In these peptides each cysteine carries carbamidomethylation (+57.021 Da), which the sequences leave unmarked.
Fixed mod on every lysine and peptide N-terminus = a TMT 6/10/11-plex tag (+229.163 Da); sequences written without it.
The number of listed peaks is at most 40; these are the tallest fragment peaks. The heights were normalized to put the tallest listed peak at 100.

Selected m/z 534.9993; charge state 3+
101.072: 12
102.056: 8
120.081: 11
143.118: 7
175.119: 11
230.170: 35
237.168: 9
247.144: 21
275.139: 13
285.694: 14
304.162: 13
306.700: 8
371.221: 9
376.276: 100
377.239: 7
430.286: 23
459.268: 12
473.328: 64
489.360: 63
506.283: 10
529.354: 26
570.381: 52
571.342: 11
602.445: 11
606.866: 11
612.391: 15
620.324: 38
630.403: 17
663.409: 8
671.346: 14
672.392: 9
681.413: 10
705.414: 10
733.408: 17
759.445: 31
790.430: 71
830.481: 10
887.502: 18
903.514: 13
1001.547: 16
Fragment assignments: {"Imm-E": 102.056, "intact tag": 230.170, "y1": 376.276, "b2": 430.286, "y2": 489.360, "b3": 529.354, "y3": 602.445, "b4-H2O": 612.391, "b4": 630.403, "b5": 759.445, "b6": 830.481, "b7": 887.502, "b8": 1001.547}
Possible peptides: {"TVVTEAGNLLK": "near certain, 99%"}
Mods: only the fixed ones | Formula: C66[13C]8H129N15[15N]2O21 | Calculated mass: 1601.9758 Da | Precursor error: +0.2 ppm | Explained intensity: 44% | From protein: Prosaposin (Psap, P10960) | Position in protein: 68-78 | Order not shown by the fragments: T1-V2

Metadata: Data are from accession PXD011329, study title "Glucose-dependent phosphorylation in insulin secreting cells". Organism: Rattus norvegicus. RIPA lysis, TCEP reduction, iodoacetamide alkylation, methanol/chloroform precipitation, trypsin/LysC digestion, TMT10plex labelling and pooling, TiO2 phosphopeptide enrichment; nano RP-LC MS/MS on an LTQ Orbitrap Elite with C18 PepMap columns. The sample: strain: INS-1E; material: cell lysate; medium: Krebs-Ringer bicarbonate HEPES buffer; multiplexed conditions: high glucose 16.7 mM and low glucose 2.5 mM at 5, 30 and 60 min. Protease: trypsin. Recorded on LTQ Orbitrap Elite.